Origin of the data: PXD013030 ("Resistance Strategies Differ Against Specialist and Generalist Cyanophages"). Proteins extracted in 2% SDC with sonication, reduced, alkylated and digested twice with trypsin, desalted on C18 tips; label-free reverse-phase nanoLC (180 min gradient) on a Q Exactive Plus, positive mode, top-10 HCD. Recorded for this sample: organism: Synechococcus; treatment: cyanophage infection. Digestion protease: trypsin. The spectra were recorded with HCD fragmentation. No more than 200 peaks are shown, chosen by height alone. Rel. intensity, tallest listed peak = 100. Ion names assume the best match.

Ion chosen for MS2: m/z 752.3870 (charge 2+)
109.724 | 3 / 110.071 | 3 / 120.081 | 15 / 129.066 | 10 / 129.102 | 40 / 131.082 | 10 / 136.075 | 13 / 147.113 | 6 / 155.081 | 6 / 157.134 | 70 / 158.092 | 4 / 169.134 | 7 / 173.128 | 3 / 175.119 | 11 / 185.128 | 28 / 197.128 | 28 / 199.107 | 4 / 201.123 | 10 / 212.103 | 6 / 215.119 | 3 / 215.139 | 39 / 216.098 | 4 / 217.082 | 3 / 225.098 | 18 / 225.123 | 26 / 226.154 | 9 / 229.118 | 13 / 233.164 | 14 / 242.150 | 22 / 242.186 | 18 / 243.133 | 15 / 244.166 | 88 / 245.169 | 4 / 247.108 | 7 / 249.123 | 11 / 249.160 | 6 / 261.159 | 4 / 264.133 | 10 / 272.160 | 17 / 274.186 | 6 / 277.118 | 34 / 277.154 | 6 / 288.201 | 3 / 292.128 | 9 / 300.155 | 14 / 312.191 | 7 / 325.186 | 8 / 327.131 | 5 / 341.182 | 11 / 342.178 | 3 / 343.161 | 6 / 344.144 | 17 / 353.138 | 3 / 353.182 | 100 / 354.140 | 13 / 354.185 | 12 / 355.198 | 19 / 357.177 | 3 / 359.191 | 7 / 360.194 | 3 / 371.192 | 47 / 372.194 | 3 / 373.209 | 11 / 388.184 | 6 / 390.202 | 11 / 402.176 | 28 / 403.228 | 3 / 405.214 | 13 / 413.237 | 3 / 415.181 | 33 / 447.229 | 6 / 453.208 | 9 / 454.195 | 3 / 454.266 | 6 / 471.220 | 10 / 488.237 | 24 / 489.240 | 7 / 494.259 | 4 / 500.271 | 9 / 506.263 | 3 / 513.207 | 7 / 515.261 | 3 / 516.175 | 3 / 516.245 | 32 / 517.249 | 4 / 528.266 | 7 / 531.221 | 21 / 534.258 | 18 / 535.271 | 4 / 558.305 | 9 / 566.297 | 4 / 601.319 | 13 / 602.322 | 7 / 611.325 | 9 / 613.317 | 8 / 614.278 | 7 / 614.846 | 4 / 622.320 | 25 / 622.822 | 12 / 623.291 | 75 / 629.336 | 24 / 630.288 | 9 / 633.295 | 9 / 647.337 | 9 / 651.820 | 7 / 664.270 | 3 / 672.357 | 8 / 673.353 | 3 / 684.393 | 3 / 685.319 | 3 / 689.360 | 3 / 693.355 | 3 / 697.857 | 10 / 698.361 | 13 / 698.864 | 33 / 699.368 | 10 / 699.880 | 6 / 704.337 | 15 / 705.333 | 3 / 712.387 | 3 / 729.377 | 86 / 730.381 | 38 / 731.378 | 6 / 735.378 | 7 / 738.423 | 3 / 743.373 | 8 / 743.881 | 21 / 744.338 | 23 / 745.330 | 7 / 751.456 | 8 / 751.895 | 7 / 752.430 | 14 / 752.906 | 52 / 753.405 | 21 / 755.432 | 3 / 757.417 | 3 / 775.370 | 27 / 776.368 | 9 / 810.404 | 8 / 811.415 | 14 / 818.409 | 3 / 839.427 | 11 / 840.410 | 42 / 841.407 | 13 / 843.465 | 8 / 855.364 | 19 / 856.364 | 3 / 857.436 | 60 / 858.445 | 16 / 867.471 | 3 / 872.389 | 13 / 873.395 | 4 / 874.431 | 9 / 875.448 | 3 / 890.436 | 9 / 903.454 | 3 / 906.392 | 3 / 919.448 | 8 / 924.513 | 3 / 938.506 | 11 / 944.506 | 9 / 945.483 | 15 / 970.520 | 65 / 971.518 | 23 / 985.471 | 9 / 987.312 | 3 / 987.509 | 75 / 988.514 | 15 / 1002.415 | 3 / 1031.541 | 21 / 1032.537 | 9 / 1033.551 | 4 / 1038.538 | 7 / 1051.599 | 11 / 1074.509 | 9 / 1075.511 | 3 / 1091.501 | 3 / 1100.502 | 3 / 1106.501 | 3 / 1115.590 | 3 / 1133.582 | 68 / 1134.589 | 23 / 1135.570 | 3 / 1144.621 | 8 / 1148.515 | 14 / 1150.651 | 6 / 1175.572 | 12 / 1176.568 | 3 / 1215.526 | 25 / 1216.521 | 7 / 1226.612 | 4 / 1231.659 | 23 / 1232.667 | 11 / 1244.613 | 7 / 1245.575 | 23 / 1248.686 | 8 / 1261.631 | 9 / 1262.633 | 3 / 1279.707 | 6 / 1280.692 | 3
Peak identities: 147.113 is y1+ +K, 244.166 is y2+ +P, 373.209 is y3+ +E, 488.237 is y4+ +D, 601.319 is y5+ +I, 672.357 is y6+ +A, 729.377 is y7+ +G, 857.436 is y8+ +Q, 970.520 is y9+ +L, 1133.582 is y10+ +Y, 1261.631 is y11+ +Q, 243.133 is b2+ +EL, 371.192 is b3+ +Q, 534.258 is b4+ +Y, 647.337 is b5+ +L, 903.454 is b8+ +QGA, 129.102 is y1-H2O+, 226.154 is y2-H2O+, 355.198 is y3-H2O+, 839.427 is y8-H2O+, 840.410 is y8-NH3+, 1244.613 is y11-NH3+, 622.320 is y11-H2O++, 225.123 is b2-H2O+, 353.182 is b3-H2O+, 516.245 is b4-H2O+, 215.139 is a2+, 506.263 is a4+, 743.881 is precursor-NH3++, 129.066 is int. GA, 157.134 is int. AI-CO, 185.128 is int. AI, 201.123 is int. ID-CO, 229.118 is int. ID, 242.150 is int. LQ, 249.160 is int. YL-CO, 264.133 is int. QY-CO, 277.154 is int. YL, 292.128 is int. QY, 300.155 is int. AID, 357.177 is int. GAID, 405.214 is int. LQY, 136.075 is immonium Y, 245.169 is y2+ isotope, 354.185 is b3-H2O+ isotope, 372.194 is b3+ isotope, 489.240 is y4+ isotope, 517.249 is b4-H2O+ isotope, 602.322 is y5+ isotope, 622.822 is y11-H2O++ isotope, 730.381 is y7+ isotope, 731.378 is y7+ 2nd isotope, 841.407 is y8-NH3+ isotope, 858.445 is y8+ isotope, 971.518 is y9+ isotope, 1134.589 is y10+ isotope, 1262.633 is y11+ isotope
Likeliest peptide: ELQYLQGAIDEPK
Match probability: 99%
Mods: none; Explained intensity: 47%; Precursor neutral mass: 1502.759 Da; Order not fixed by the main ion series: E1-L2